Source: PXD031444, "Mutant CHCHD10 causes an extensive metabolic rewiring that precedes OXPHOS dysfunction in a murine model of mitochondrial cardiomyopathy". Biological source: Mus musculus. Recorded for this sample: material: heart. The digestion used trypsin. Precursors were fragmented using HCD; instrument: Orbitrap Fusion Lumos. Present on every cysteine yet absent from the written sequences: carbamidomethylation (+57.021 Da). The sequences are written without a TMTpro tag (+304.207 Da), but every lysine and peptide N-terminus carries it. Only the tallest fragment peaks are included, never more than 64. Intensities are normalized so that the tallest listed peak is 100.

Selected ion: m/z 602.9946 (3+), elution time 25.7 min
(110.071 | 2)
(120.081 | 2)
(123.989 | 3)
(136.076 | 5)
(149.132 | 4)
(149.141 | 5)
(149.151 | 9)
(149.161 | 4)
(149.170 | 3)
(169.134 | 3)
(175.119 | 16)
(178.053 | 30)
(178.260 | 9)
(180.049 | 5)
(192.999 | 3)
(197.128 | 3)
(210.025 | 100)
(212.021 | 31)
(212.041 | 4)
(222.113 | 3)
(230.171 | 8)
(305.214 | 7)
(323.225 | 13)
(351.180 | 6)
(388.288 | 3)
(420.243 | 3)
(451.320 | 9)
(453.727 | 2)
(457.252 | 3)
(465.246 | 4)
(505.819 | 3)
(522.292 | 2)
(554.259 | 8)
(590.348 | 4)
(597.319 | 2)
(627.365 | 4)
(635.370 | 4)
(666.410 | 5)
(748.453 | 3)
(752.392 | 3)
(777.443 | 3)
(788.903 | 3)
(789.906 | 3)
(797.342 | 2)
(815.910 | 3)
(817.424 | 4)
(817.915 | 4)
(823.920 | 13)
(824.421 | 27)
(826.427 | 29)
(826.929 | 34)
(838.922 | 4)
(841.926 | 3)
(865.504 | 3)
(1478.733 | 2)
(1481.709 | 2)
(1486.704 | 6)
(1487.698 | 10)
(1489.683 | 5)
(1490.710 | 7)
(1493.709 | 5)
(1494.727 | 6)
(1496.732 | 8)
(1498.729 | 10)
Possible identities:
1. CLKNEYSER (90%)
Modified residues: only the fixed ones
Formula: C65[13C]14H129N17[15N]4O24S
Theoretical neutral mass: 1805.9591 Da
Precursor error: +1.6 ppm
Backbone bonds with an ion: 4 of 8
Protein: COX assembly mitochondrial protein 2 homolog (Cmc2, Q8K199)
Position in protein: 47-55
Observed mass: 1805.962 Da
Identified fragments:
y1: 175.119
y4: 554.259
intact tag: 305.214
Y immonium: 136.076
b5 2+: 627.365
b1: 465.246
b3 2+: 505.819
parent-NH3 3+: 597.319
y6: 797.342